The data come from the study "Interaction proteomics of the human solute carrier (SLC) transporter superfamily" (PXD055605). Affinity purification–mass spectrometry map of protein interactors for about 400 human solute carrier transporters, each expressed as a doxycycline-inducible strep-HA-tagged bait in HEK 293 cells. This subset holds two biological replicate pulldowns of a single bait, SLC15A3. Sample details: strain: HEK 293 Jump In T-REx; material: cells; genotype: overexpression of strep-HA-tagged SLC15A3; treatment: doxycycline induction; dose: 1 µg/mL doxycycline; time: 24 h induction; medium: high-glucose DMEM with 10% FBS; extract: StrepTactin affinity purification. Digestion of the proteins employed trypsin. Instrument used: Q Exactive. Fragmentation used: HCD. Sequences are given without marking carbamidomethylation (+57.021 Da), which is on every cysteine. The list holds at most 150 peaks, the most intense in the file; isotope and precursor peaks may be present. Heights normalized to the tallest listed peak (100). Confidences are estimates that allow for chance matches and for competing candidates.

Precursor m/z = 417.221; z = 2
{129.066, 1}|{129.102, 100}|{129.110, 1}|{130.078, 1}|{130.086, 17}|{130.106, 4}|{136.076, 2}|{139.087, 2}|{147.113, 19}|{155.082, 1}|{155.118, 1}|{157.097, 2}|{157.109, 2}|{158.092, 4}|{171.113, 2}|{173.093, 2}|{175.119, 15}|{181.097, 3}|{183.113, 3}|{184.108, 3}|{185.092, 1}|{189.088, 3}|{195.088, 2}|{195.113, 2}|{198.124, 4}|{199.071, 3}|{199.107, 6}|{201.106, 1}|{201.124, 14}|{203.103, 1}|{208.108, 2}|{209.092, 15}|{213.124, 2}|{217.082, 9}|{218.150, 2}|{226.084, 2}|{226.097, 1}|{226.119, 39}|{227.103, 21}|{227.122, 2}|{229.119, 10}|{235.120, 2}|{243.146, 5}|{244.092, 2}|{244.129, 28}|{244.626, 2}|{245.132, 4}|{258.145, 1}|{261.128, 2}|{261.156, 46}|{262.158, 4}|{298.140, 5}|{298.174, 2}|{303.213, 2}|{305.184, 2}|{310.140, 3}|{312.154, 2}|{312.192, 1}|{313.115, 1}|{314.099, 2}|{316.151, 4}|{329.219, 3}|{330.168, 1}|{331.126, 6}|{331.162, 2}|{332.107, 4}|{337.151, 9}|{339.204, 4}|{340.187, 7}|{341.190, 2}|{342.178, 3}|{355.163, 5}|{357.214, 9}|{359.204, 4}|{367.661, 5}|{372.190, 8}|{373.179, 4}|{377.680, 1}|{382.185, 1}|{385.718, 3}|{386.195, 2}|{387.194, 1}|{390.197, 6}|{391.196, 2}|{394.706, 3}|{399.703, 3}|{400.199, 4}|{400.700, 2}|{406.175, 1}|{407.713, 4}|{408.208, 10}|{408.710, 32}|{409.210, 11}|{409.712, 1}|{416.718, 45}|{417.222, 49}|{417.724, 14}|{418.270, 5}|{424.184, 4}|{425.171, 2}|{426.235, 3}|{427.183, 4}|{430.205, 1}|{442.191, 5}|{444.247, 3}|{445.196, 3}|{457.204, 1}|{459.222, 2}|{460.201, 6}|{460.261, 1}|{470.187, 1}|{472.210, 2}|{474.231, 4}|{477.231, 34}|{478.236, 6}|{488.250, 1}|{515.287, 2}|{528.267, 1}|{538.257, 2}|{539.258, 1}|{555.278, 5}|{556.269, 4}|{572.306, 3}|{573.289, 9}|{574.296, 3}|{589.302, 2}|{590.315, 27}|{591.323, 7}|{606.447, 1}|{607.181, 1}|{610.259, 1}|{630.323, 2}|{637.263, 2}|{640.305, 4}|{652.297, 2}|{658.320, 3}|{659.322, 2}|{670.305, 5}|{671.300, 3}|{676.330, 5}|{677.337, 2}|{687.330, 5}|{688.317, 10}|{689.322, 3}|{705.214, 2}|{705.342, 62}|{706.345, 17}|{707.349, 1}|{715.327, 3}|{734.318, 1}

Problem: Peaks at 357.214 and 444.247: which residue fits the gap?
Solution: The spacing comes out at 87.033. That corresponds to serine (S), residue mass 87.032.

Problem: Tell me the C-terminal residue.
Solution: K, lysine.

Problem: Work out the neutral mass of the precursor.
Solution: It is 832.427 Da, since (m/z − 1.00728) × 2 gives that value.

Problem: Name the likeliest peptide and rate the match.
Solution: KDISENK
Assignment confidence: almost certain
Alternative assignments: -

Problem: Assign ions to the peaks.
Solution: y1 (147.113), y2 (261.156), y3 (390.197), y4 (477.231), y5 (590.315), y6 (705.342), b2 (244.129), b3 (357.214), b4 (444.247), b5 (573.289), b6 (687.330), y1-H2O (129.102), y1-NH3 (130.086), y2-H2O (243.146), y3-H2O (372.190), y4-H2O (459.222), y4-NH3 (460.201), y5-H2O (572.306), y6-NH3 (688.317), b2-H2O (226.119), b2-NH3 (227.103), b3-H2O (339.204), b3-NH3 (340.187), b4-H2O (426.235), b5-H2O (555.278), b6-NH3 (670.305), a3 (329.219), precursor-NH3 2+ (408.710), precursor 2+ (417.222), int. IS-H2O (183.113), int. SE-CO (189.088), int. SE-H2O (199.071), int. IS (201.124), int. SE (217.082), int. EN-H2O (226.084), int. DI (229.119), int. EN (244.092), int. DIS-H2O (298.140), int. ISE-H2O (312.154), int. SEN-H2O (313.115), int. DIS (316.151), int. ISE (330.168), int. SEN (331.126), int. DISE (445.196), b2-H2O isotope (227.122), b2 isotope (245.132), y2 isotope (262.158), b3-NH3 isotope (341.190), precursor-NH3 2+ isotope (409.210), precursor-NH3 2+ 2nd isotope (409.712), precursor 2+ isotope (417.724), y4 isotope (478.236), b5 isotope (574.296), y5 isotope (591.323), y6-NH3 isotope (689.322), y6 isotope (706.345), y6 2nd isotope (707.349)

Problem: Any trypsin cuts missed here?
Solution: Uncut after K1; total 1.